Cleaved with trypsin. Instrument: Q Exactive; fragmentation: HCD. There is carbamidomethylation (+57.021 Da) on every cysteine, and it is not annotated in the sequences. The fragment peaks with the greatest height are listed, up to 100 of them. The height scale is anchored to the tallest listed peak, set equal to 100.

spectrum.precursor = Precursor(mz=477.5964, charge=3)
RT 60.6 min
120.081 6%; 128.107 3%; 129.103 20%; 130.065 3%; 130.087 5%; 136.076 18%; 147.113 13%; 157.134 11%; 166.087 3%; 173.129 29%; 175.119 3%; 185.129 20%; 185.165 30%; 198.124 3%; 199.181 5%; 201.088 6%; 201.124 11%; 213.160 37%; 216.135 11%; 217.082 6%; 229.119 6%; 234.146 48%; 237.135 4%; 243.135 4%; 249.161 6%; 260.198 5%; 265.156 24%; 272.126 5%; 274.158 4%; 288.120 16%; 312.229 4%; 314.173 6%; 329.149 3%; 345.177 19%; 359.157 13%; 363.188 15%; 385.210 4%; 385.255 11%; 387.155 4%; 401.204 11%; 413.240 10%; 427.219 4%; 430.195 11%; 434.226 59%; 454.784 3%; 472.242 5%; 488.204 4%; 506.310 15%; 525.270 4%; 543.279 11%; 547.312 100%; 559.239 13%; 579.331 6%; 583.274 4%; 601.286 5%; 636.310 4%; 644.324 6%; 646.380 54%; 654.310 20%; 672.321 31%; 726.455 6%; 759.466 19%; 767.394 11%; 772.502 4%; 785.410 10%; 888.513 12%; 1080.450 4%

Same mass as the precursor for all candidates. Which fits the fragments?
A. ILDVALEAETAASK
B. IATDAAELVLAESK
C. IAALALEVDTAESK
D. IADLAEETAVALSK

B, that is, IATDAAELVLAESK.

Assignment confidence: firm, 99%
Explained peaks:
m/z 147.113: y(1)
m/z 234.146: y(2)
m/z 363.188: y(3)
m/z 434.226: y(4)
m/z 547.312: y(5)
m/z 274.158: y(5) 2+
m/z 646.380: y(6)
m/z 759.466: y(7)
m/z 888.513: y(8)
m/z 185.129: b(2)
m/z 401.204: b(4)
m/z 472.242: b(5)
m/z 543.279: b(6)
m/z 672.321: b(7)
m/z 785.410: b(8)
m/z 129.103: y(1)-H2O
m/z 130.087: y(1)-NH3
m/z 216.135: y(2)-H2O
m/z 345.177: y(3)-H2O
m/z 265.156: y(5)-H2O 2+
m/z 525.270: b(6)-H2O
m/z 654.310: b(7)-H2O
m/z 767.394: b(8)-H2O
m/z 157.134: a(2)
m/z 644.324: a(7)
m/z 185.165: int(LV-CO)
m/z 201.088: int(AE)
m/z 213.160: int(LV)
m/z 217.082: int(TD)
m/z 243.135: int(EL)
m/z 272.126: int(AAE)
m/z 288.120: int(ATD)
m/z 314.173: int(AEL)
m/z 359.157: int(ATDA)
m/z 385.210: int(AAEL)
m/z 387.155: int(DAAE)
m/z 413.240: int(AELV)